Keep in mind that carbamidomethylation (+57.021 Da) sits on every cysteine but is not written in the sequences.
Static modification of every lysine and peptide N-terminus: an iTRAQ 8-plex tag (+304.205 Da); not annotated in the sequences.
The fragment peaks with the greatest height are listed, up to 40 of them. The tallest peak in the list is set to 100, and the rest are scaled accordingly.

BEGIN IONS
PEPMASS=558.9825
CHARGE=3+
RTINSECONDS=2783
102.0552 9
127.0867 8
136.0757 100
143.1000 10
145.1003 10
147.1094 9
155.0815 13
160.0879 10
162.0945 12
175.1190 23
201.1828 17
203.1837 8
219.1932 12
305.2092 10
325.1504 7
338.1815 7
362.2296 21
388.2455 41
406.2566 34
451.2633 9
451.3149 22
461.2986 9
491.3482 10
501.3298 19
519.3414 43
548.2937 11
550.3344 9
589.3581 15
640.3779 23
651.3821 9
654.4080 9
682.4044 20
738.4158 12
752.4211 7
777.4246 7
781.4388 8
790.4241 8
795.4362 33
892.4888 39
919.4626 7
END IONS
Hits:
1) TIYTPGSTVLYR - near certain
Chemical formula: C70[13C]7H123N18[15N]O22 | Monoisotopic mass: 1673.9295 Da | Precursor error: -2.3 ppm | Explained intensity: 59% | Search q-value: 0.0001 | Neutral mass: 1673.926 Da
Labelled peaks: 127.09 -> internal PG-CO, 136.08 -> Y immonium, 155.08 -> internal PG, 175.12 -> y1, 338.18 -> y2, 406.26 -> b1, 451.26 -> y3, 491.35 -> a2, 501.33 -> b2-H2O, 519.34 -> b2, 550.33 -> y4, 651.38 -> y5, 654.41 -> a3, 682.40 -> b3, 738.42 -> y6, 777.42 -> y7-H2O, 795.44 -> y7, 892.49 -> y8

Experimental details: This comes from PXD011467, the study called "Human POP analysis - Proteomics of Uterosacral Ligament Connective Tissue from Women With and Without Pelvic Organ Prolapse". The sample was obtained from Homo sapiens. Conditions of this sample: material: uterosacral ligament connective tissue. Enzyme: trypsin. The mass spectrometer used for acquisition was Q Exactive.